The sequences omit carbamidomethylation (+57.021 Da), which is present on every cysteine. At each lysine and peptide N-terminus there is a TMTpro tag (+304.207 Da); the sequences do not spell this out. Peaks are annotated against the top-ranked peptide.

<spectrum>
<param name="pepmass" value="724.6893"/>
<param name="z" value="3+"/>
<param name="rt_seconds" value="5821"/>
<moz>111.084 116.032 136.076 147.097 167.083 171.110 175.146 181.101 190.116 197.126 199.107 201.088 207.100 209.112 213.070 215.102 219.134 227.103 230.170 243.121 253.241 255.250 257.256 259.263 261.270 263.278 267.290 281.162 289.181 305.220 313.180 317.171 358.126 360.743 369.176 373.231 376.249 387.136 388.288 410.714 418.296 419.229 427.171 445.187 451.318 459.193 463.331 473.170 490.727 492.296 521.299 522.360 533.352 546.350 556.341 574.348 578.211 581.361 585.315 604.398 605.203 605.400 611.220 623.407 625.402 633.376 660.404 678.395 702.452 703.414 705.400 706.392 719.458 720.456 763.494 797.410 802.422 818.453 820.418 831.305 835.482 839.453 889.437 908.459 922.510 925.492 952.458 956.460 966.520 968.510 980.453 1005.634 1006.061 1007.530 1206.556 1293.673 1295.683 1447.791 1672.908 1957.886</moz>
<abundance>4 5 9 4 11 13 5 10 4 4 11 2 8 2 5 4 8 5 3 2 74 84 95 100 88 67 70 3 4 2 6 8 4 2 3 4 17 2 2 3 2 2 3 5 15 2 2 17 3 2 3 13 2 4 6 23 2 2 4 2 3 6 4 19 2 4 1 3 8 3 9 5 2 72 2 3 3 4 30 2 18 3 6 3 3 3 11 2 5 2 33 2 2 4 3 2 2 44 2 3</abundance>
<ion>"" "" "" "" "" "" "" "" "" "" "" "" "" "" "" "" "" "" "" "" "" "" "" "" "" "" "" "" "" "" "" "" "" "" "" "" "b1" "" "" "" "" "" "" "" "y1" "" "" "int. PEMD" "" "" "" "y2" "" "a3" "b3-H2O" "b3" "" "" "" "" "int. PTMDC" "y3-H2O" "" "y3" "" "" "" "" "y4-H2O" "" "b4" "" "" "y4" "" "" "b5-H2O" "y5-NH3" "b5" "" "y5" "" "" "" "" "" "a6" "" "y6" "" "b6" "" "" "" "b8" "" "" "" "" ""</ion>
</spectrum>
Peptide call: APTMDCPEMDPTAK
Confidence: confident, 99%
Calculated mass: 2171.0558 Da; Explained intensity: 26%; Backbone bonds with an ion: 11 of 13; Measured neutral mass: 2171.046 Da

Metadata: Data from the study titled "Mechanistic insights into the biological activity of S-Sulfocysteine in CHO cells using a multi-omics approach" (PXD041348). The origin of the sample is Cricetulus griseus. Sample conditions: run type: fraction series; strain: CHO-K1 GS; material: cells; extract: tryptic peptides, high pH reversed-phase fraction; fraction: fraction 2. The digesting enzyme was trypsin. Measurements were performed with timsTOF Pro as the instrument.